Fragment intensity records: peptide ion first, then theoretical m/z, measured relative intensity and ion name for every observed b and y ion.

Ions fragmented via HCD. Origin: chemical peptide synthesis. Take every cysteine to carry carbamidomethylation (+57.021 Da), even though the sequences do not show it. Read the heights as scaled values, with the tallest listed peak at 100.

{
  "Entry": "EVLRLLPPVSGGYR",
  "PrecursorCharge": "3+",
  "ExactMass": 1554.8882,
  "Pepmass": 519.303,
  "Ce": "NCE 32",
  "productMz": [539.257, 724.472, 735.378, 416.719, 411.266, 638.326, 832.431, 611.388, 452.225, 368.193, 362.739, 498.303, 664.396, 459.792, 175.119, 395.204, 306.197, 229.118, 270.132, 821.524, 1017.646, 509.326, 607.854],
  "h": [100, 91, 75, 59, 32, 29, 27, 25, 20, 16, 12, 11, 10, 9, 6, 5, 4, 2, 2, 2, 2, 1, 1],
  "annotation": ["y5", "b6", "y7", "y8++", "b7++", "y6", "y8", "b5", "y4", "y7++", "b6++", "b4", "y12++", "b8++", "y1", "y3", "b5++", "b2", "y5++", "b7", "b9", "b9++", "y11++"]
}

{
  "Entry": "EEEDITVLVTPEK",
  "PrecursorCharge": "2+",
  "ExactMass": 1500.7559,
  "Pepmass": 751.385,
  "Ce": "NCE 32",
  "productMz": [373.208, 474.256, 886.524, 686.408, 785.477, 259.092, 147.113, 573.324, 1114.635, 1243.678, 503.162, 999.608, 276.155, 1129.562, 388.135, 616.246],
  "h": [100, 60, 57, 43, 26, 22, 19, 18, 12, 12, 10, 10, 8, 5, 3, 3],
  "annotation": ["y3", "y4", "y8", "y6", "y7", "b2", "y1", "y5", "y10", "y11", "b4", "y9", "y2", "b10", "b3", "b5"]
}

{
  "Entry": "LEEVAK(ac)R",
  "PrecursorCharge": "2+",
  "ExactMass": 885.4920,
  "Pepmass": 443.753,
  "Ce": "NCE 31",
  "productMz": [644.373, 773.415, 515.330, 243.134, 416.262, 175.119, 345.224, 372.177],
  "h": [100, 36, 35, 30, 29, 15, 7, 7],
  "annotation": ["y5", "y6", "y4", "b2", "y3", "y1", "y2", "b3"]
}

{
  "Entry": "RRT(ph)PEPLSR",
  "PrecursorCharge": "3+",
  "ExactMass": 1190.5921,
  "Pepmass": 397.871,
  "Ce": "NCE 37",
  "productMz": [472.288, 698.383, 175.119, 247.615, 375.235, 157.108, 262.151, 236.648, 601.330, 313.210, 349.695],
  "h": [100, 32, 29, 18, 18, 16, 15, 9, 6, 3, 2],
  "annotation": ["y4", "y6", "y1", "b3++", "y3", "b2++", "y2", "y4++", "y5", "b2", "y6++"]
}

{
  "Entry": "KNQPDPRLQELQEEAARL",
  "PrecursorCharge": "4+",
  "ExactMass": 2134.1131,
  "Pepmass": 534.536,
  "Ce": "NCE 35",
  "productMz": [603.815, 430.277, 688.362, 583.283, 559.320, 660.357, 359.240, 539.294, 371.204, 816.421, 724.386, 288.203, 836.437, 788.908, 243.145, 949.521, 132.102, 292.145, 418.722, 475.264, 215.642, 1077.580, 1206.623, 468.257, 402.879],
  "h": [100, 90, 86, 84, 68, 45, 35, 25, 24, 18, 16, 13, 9, 7, 6, 6, 5, 4, 4, 4, 3, 3, 3, 2, 1],
  "annotation": ["b10++", "y4", "y6", "b5", "y5", "b11++", "y3", "b9++", "b3", "y7", "b12++", "y2", "b7", "b13++", "b2", "b8", "y1", "b5++", "b7++", "b8++", "y4++", "b9", "b10", "b4", "b10+++"]
}

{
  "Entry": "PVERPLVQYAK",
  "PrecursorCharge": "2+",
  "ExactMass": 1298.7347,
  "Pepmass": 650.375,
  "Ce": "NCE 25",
  "productMz": [460.272, 541.803, 919.536, 1153.636],
  "h": [100, 50, 50, 50],
  "annotation": ["b8++", "b9++", "b8", "b10"]
}

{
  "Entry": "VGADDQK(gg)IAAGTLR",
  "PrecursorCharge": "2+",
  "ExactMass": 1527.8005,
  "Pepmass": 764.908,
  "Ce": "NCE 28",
  "productMz": [588.346, 701.430, 517.309, 446.272, 943.568, 715.373, 941.469, 1071.627, 828.385, 686.863, 651.344, 1186.654, 458.188, 175.119, 343.161, 1012.506, 1083.543, 586.247, 593.831, 288.203, 1301.681, 157.097, 389.251, 228.134, 536.317, 1429.739, 472.288, 1241.612, 1354.696, 1372.718, 677.852, 1140.564],
  "h": [100, 83, 43, 40, 40, 33, 24, 23, 22, 18, 16, 16, 13, 12, 12, 12, 11, 8, 8, 7, 7, 6, 6, 5, 5, 3, 2, 2, 2, 2, 1, 1],
  "annotation": ["y6", "y7", "y5", "y4", "y8", "y13++", "b8", "y9", "b7", "y12++", "y11++", "y10", "b5", "y1", "b4", "b9", "b10", "b6", "y10++", "y2", "y11", "b2", "y3", "b3", "y9++", "y13", "y8++", "b12", "b13", "y12", "b13++", "b11"]
}

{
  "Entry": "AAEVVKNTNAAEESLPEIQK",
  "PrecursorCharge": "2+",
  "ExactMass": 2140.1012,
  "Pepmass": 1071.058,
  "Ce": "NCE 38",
  "productMz": [614.351, 272.124, 371.193, 143.081, 388.255, 275.171, 470.261, 814.467, 712.399, 727.435, 943.509, 147.113, 1143.589, 1072.552, 517.298, 998.527, 1069.564, 1214.626, 1328.669, 535.285, 813.446],
  "h": [100, 91, 56, 33, 23, 20, 12, 10, 9, 9, 9, 7, 6, 4, 3, 3, 3, 3, 3, 2, 2],
  "annotation": ["y5", "b3", "b4", "b2", "y3", "y2", "b5", "y7", "b7", "y6", "y8", "y1", "y10", "y9", "y4", "b10", "b11", "y11", "y12", "b11++", "b8"]
}

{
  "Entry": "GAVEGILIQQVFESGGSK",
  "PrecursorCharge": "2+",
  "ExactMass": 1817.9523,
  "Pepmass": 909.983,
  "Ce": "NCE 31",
  "productMz": [1292.684, 1179.600, 1066.516, 711.331, 435.220, 938.458, 527.282, 810.399, 640.366, 1462.790, 564.262, 228.134, 414.198, 348.188, 357.177, 147.113, 1405.769, 1591.833, 753.451, 881.473, 234.145, 291.166, 129.066],
  "h": [100, 95, 85, 56, 46, 41, 40, 36, 30, 30, 26, 25, 22, 16, 13, 12, 12, 12, 7, 6, 5, 5, 3],
  "annotation": ["y12", "y11", "y10", "y7", "y5", "y9", "b6", "y8", "b7", "y14", "y6", "b3", "b5", "y4", "b4", "y1", "y13", "y15", "b8", "y17++", "y2", "y3", "b2"]
}

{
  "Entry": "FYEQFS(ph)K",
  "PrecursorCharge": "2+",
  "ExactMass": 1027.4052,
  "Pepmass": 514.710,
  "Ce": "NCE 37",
  "productMz": [311.139, 147.113, 314.111, 718.281],
  "h": [100, 76, 18, 11],
  "annotation": ["b2", "y1", "y2", "y5"]
}

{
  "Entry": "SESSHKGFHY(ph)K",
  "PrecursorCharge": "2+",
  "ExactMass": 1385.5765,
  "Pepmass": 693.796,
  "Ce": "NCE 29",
  "productMz": [585.758, 731.291, 620.743, 390.142, 997.449, 859.386, 656.300, 860.390, 528.205, 527.201, 499.228, 498.726, 542.242, 1170.509, 217.082, 996.445, 1083.477, 674.270, 147.113, 391.146, 1240.478, 650.280, 304.114],
  "h": [100, 93, 87, 80, 58, 52, 51, 37, 34, 33, 30, 26, 24, 19, 18, 17, 13, 12, 10, 8, 7, 6, 4],
  "annotation": ["y9++", "y5", "b10++", "y2", "b9", "y6", "b6", "b8", "b5", "y3", "b9++", "y7++", "y8++", "y9", "b2", "y7", "y8", "y4", "y1", "b4", "b10", "y10++", "b3"]
}

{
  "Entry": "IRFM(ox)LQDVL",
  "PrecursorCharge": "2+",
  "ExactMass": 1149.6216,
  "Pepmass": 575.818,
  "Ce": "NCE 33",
  "productMz": [920.466, 564.296, 677.380, 805.439, 132.102, 460.737, 1019.534, 270.192, 403.223, 231.170, 282.652, 339.194, 417.261],
  "h": [100, 26, 24, 19, 14, 13, 11, 9, 9, 6, 6, 5, 2],
  "annotation": ["b7", "b4", "b5", "b6", "y1", "b7++", "b8", "b2", "b6++", "y2", "b4++", "b5++", "b3"]
}